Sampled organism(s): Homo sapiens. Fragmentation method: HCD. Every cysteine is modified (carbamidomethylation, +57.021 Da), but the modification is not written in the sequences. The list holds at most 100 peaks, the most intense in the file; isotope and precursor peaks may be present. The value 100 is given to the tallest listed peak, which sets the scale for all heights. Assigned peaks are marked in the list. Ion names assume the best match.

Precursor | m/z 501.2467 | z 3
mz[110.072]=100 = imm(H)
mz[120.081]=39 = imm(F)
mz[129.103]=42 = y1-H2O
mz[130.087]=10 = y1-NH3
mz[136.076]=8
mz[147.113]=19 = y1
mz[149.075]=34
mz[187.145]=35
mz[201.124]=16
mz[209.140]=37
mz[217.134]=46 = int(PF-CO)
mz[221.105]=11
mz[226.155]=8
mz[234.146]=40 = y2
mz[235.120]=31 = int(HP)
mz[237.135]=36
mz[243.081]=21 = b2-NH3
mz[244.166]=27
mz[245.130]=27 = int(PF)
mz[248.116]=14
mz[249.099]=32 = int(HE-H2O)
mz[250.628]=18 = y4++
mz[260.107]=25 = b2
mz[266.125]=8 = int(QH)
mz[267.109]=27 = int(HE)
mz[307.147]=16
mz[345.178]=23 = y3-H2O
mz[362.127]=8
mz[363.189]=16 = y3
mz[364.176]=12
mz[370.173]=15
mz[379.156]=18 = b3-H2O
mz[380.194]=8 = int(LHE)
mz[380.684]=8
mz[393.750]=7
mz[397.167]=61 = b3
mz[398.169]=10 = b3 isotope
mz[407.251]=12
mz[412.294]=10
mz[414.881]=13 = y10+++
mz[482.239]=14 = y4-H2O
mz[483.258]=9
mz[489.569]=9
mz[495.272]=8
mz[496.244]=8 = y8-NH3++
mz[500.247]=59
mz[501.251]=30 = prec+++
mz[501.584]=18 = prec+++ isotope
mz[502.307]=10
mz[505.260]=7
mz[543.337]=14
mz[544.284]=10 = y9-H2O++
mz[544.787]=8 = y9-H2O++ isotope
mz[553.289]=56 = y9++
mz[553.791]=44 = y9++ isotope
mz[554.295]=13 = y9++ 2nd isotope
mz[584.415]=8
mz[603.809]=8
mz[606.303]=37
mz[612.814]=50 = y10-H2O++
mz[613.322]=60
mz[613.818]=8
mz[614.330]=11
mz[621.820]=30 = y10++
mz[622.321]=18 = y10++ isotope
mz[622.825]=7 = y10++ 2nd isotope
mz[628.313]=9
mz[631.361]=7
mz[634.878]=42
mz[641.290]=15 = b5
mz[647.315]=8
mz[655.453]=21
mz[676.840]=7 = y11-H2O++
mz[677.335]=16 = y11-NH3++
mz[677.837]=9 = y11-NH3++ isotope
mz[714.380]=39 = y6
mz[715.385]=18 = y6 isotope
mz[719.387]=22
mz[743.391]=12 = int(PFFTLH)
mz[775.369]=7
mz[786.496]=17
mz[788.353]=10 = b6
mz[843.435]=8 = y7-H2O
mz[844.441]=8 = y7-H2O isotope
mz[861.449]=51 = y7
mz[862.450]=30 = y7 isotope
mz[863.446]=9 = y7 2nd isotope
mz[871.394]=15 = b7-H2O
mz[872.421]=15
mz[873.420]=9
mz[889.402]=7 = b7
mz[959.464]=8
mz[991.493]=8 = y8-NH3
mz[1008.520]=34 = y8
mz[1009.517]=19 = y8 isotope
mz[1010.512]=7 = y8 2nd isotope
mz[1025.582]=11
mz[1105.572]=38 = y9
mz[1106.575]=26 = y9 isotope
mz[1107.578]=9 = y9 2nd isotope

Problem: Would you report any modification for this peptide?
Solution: No, none to report.

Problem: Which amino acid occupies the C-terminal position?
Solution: K, that is, lysine.

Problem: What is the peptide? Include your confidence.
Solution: MQHPFFTLHESK, 99%